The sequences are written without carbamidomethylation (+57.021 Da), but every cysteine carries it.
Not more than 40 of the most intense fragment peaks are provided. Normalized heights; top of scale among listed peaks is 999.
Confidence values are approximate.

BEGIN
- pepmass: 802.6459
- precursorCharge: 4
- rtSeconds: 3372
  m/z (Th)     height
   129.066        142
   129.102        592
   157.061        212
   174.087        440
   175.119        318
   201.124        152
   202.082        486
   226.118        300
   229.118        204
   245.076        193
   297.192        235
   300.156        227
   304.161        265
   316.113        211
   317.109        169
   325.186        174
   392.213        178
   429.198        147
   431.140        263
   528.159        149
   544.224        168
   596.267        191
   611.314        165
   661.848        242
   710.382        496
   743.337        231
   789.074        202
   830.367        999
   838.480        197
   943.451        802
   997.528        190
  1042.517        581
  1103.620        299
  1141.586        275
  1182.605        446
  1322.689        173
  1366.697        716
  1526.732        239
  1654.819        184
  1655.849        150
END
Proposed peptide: NSDEADLVPAKEANVKCPQVVISFYEER, high, 99%
Modifications: only the fixed ones | Mass error: -0.3 ppm | Neutral mass: 3206.554 Da | Order taken from the database: N1-S2, E4-V8, P9-V15, P18-Q19, Y25-E26
Fragment matches: 174.087 (a2), 175.119 (y1), 201.124 (internal IS), 202.082 (b2), 226.118 (internal PQ), 229.118 (internal DL), 245.076 (internal DE), 297.192 (internal PAK), 300.156 (internal ADL), 304.161 (y2), 316.113 (internal DEA), 317.109 (b3), 325.186 (internal PQV), 429.198 (internal EADL), 431.140 (internal DEAD), 596.267 (y4), 611.314 (internal PAKEAN), 743.337 (y5), 830.367 (y6), 943.451 (y7), 1042.517 (y8), 1141.586 (y9), 1182.605 (y20(2+)), 1366.697 (y11), 1526.732 (y12), 1654.819 (y13)

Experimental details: The sample was prepared from Homo sapiens. Conditions of this sample: clinical group: histologically normal; time: fetal; material: ovary; extract: basic reversed-phase peptide fractionation; method: basic reversed-phase fractionation, LTQ Orbitrap Elite; fraction: 10. Peptides were produced with trypsin as the protease. The fragments were produced by HCD.